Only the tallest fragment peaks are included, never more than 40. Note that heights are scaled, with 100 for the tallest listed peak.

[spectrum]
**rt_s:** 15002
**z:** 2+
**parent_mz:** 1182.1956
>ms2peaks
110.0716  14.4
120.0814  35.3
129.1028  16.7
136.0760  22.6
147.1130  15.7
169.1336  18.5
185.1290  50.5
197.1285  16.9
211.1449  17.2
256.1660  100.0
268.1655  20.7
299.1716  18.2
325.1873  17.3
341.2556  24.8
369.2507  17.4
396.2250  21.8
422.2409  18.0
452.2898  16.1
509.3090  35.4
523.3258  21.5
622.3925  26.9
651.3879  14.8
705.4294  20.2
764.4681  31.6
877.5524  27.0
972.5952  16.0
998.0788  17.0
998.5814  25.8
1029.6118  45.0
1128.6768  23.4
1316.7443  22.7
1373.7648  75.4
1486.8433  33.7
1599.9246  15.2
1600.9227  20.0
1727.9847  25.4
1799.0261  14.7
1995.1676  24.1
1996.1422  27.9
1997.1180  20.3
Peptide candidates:
#1 LAALPVAGALIGGMVGGPIGLLAGFK [firm]
Mods: none
Calculated mass: 2362.3810 Da
Precursor error: -1.9 ppm
Protein: Syntaxin-17 (STX17, P56962)
Protein's organism: Homo sapiens
Peak labels: 256.1660 b3, 1373.7648 y15, 185.1290 b2, 1029.6118 y11, 509.3090 int PVAGAL, 120.0814 immonium F, 1486.8433 y16, 764.4681 b9, 877.5524 b10, 998.5814 y22²⁺+i, 1727.9847 y19, 341.2556 a4, 1995.1676 y22, 1128.6768 y12, 1316.7443 y14, 396.2250 int PVAGA, 268.1655 int PVA, 705.4294 y7, 1600.9227 y17+i, 169.1336 int PV-CO, 299.1716 int VAGA, 422.2409 y4, 369.2507 b4, 325.1873 int PVAG, 211.1449 int LP, 998.0788 y22²⁺, 197.1285 int PV, 129.1028 y1-H2O, 972.5952 y10, 147.1130 y1, 1599.9246 y17, 1799.0261 y20

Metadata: Material from Homo sapiens was analysed. Experimental condition: material: cells; extract: HLA class I bound peptides (immunoprecipitation); fraction: SCX fraction 3. Fragmentation used: HCD.